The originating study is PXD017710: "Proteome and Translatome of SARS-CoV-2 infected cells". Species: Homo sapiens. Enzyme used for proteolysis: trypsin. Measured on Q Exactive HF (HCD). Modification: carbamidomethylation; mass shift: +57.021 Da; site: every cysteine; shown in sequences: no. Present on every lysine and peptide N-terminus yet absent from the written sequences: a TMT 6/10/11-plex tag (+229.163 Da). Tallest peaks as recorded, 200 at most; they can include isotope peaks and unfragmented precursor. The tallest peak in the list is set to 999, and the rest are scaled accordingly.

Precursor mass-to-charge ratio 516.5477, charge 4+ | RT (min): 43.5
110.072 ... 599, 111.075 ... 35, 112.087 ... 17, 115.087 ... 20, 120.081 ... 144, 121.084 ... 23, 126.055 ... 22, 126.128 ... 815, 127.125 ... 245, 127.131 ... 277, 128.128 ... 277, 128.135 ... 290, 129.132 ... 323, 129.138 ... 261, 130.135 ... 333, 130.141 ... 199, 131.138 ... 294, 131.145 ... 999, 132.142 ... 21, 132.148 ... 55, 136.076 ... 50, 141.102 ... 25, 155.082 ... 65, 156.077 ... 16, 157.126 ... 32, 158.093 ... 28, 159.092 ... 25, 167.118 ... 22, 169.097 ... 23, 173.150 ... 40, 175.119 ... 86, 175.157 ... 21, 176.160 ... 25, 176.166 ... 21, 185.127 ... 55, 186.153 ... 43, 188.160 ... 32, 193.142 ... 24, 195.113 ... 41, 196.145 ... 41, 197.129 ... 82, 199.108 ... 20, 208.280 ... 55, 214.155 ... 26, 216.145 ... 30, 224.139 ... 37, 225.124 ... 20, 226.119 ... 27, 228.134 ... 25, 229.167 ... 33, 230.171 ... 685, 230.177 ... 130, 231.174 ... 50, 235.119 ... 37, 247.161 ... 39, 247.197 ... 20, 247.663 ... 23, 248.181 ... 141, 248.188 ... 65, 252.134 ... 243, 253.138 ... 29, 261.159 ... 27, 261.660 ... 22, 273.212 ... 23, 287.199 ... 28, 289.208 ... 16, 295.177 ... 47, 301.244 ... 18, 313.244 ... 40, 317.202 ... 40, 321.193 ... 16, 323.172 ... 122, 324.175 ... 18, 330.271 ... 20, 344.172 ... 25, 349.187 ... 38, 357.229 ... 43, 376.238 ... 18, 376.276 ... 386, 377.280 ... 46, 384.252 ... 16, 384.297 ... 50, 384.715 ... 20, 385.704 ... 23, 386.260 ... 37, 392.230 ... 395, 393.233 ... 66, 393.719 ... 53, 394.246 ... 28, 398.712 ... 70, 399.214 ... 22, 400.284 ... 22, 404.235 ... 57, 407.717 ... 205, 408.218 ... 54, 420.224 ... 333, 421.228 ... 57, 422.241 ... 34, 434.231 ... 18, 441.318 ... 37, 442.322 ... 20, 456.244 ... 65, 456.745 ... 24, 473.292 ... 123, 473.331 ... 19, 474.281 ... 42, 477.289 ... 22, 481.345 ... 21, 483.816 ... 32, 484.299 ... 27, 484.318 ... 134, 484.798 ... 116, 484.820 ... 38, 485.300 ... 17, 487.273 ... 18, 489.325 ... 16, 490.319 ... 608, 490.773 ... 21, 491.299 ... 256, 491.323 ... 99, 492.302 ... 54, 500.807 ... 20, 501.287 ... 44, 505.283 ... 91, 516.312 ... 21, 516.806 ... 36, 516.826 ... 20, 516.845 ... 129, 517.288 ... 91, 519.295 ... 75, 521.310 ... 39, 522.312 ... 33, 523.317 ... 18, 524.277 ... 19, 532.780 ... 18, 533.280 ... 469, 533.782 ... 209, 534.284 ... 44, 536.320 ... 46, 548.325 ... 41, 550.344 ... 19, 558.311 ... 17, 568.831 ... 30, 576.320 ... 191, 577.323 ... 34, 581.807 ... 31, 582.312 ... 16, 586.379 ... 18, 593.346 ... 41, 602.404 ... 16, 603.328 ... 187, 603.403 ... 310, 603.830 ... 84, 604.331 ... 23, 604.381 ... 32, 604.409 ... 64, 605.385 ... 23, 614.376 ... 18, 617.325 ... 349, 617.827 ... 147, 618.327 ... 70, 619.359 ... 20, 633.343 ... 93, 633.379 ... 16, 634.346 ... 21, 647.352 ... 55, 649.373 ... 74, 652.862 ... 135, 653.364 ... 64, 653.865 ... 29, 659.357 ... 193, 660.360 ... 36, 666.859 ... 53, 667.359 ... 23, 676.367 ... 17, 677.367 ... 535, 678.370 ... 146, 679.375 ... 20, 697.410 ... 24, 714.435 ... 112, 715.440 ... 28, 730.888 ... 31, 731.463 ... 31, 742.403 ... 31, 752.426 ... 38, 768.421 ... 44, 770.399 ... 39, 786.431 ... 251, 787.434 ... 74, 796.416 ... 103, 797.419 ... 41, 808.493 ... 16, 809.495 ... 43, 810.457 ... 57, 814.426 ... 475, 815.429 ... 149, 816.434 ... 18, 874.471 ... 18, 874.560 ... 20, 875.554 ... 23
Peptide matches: {"SSTATHPPGPAVQLNK": "very high, 99%"}
Modifications: only the fixed ones
Calculated monoisotopic mass: 2062.1577 Da
Precursor mass error: +1.9 ppm
Matched intensity: 73%
Backbone bonds with an ion: 14 of 15
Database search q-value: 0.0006
Source protein: Ribosomal RNA processing protein 1 homolog B (RRP1B, Q14684)
Position in protein: 661-676
Species: Homo sapiens
Observed mass: 2062.162 Da
Order not shown by the fragments: P8-G9
Fragment ions:
| m/z | ion |
|---|---|
| 376.276 | y1+ |
| 490.319 | y2+ |
| 603.403 | y3+ |
| 731.463 | y4+ |
| 317.202 | b1+ |
| 404.235 | b2+ |
| 505.283 | b3+ |
| 576.320 | b4+ |
| 677.367 | b5+ |
| 814.426 | b6+ |
| 407.717 | b6++ |
| 456.244 | b7++ |
| 533.280 | b9++ |
| 581.807 | b10++ |
| 617.325 | b11++ |
| 666.859 | b12++ |
| 730.888 | b13++ |
| 473.292 | y2-NH3+ |
| 586.379 | y3-NH3+ |
| 714.435 | y4-NH3+ |
| 491.299 | y7-NH3++ |
| 487.273 | b3-H2O+ |
| 558.311 | b4-H2O+ |
| 659.357 | b5-H2O+ |
| 796.416 | b6-H2O+ |
| 398.712 | b6-H2O++ |
| 524.277 | b9-H2O++ |
| 289.208 | a1+ |
| 376.238 | a2+ |
| 477.289 | a3+ |
| 548.325 | a4+ |
| 649.373 | a5+ |
| 786.431 | a6+ |
| 141.102 | internal PA-CO |
| 155.082 | internal PG |
| 167.118 | internal PP-CO |
| 169.097 | internal PA |
| 195.113 | internal PP |
| 226.119 | internal GPA |
| 228.134 | internal VQ |
| 235.119 | internal HP |
| 252.134 | internal PPG |
| 323.172 | internal PGPA |
| 349.187 | internal PPGP |
| 420.224 | internal PPGPA |
| 422.241 | internal PGPAV |
| 519.295 | internal PPGPAV |
| 110.072 | imm(H) |
| 230.171 | intact tag |
| 126.128 | reporter |
| 127.125 | reporter |
| 127.131 | reporter |
| 128.128 | reporter |
| 128.135 | reporter |
| 129.132 | reporter |
| 129.138 | reporter |
| 130.135 | reporter |
| 130.141 | reporter |
| 131.138 | reporter |
| 131.145 | reporter |
| 111.075 | imm(H) M+1 |
| 132.142 | reporter M+1 |
| 132.148 | reporter M+1 |
| 231.174 | intact tag M+1 |
| 253.138 | internal PPG M+1 |
| 324.175 | internal PGPA M+1 |
| 377.280 | y1+ M+1 |
| 399.214 | b6-H2O++ M+1 |
| 408.218 | b6++ M+1 |
| 421.228 | internal PPGPA M+1 |
| 456.745 | b7++ M+1 |
| 491.323 | y2+ M+1 |
| 533.782 | b9++ M+1 |
| 534.284 | b9++ M+2 |
| 577.323 | b4+ M+1 |
| 582.312 | b10++ M+1 |
| 617.827 | b11++ M+1 |
| 618.327 | b11++ M+2 |
| 660.360 | b5-H2O+ M+1 |
| 667.359 | b12++ M+1 |
| 678.370 | b5+ M+1 |
| 679.375 | b5+ M+2 |
| 715.440 | y4-NH3+ M+1 |
| 787.434 | a6+ M+1 |
| 797.419 | b6-H2O+ M+1 |
| 815.429 | b6+ M+1 |
| 816.434 | b6+ M+2 |